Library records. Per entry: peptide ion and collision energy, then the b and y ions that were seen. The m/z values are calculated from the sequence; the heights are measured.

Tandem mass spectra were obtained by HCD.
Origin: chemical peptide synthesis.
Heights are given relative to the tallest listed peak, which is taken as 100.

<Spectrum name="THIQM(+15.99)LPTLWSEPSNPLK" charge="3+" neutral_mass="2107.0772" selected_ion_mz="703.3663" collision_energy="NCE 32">
<masses>147.113 239.114 260.197 314.150 328.192 352.198 357.250 370.692 419.218 469.742 471.293 480.257 558.325 619.324 627.292 655.377 684.862 740.376 784.420 871.452 938.476 981.493 1051.560 1057.531 1170.615 1368.716</masses>
<heights>23 12 7 9 11 7 25 3 3 6 5 11 4 6 23 100 3 50 16 56 19 4 25 27 6 4</heights>
<assignment>"y1" "b2" "y2" "b5++" "y6++" "b3" "y3" "b6++" "b7++" "b8++" "y4" "b4" "y5" "b10++" "b5" "y6" "y12++" "b6" "y7" "y8" "b8" "b17++" "b9" "y9" "y10" "y12"</assignment>
</Spectrum>

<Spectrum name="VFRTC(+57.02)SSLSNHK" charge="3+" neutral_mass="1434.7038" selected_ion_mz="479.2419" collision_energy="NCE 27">
<masses>147.113 243.127 284.172 299.669 343.185 386.701 398.215 419.697 485.247 504.293 595.291 598.331 645.306 664.324 668.825 685.363 751.356 772.395 838.388</masses>
<heights>10 3 3 4 2 3 3 9 37 3 27 25 3 4 100 15 7 8 19</heights>
<assignment>"y1" "y4++" "y2" "y5++" "y6++" "y7++" "y3" "b7++" "y4" "b4" "y10++" "y5" "b11++" "b5" "y11++" "y6" "b6" "y7" "b7"</assignment>
</Spectrum>

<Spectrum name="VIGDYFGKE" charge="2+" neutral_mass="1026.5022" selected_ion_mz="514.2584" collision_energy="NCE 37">
<masses>148.060 213.160 270.181 276.155 333.177 480.245 643.309 758.336 815.357 928.441</masses>
<heights>8 46 5 59 100 83 52 16 86 15</heights>
<assignment>"y1" "b2" "b3" "y2" "y3" "y4" "y5" "y6" "y7" "y8"</assignment>
</Spectrum>